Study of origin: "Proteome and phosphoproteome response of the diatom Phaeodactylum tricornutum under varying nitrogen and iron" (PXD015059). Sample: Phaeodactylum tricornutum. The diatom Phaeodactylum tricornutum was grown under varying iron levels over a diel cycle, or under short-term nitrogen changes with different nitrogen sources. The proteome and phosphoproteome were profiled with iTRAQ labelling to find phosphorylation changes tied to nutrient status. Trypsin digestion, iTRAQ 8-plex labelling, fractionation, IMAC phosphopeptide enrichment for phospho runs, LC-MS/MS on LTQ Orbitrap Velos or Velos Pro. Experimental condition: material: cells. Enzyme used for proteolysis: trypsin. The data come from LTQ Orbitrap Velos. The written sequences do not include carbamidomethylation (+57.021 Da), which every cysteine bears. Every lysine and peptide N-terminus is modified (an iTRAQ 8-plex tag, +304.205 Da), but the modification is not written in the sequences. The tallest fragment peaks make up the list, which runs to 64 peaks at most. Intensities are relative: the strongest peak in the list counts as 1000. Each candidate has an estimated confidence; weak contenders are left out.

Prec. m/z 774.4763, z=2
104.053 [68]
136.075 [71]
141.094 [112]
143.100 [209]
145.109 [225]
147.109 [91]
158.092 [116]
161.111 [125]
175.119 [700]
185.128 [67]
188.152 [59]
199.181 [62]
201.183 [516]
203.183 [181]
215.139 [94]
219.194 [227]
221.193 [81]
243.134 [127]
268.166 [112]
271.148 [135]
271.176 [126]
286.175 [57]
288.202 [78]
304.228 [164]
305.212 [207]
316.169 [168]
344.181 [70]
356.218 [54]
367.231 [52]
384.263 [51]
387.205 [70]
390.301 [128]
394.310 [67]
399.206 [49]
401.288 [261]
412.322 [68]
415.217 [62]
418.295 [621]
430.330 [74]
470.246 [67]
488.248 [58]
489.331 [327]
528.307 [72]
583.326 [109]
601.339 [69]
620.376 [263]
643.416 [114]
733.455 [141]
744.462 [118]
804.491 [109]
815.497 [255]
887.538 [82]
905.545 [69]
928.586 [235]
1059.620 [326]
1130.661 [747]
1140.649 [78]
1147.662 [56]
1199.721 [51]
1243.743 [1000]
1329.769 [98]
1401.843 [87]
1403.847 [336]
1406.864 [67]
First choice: LAMLATLELLR
ID confidence: very strong, 99%
Could also be: none
Modified residues: only the fixed ones
Monoisotopic mass: 1546.9423 Da
Share of listed intensity explained: 57%
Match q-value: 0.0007
Order not shown by the fragments: L7-E8
Labelled peaks:
175.119 → y1
288.202 → y2
401.288 → y3
643.416 → y5
744.462 → y6
815.497 → y7
928.586 → y8
1059.620 → y9
1130.661 → y10
418.295 → b1
489.331 → b2
620.376 → b3
733.455 → b4
804.491 → b5
905.545 → b6
1147.662 → b8
158.092 → y1-NH3
271.176 → y2-NH3
384.263 → y3-NH3
887.538 → b6-H2O
390.301 → a1
185.128 → internal LA
215.139 → internal TL
243.134 → internal LE
268.166 → internal LAT-H2O
286.175 → internal LAT
316.169 → internal AML
344.181 → internal TLE
356.218 → internal LEL
387.205 → internal AMLA
415.217 → internal ATLE
104.053 → imm(M)
305.212 → intact tag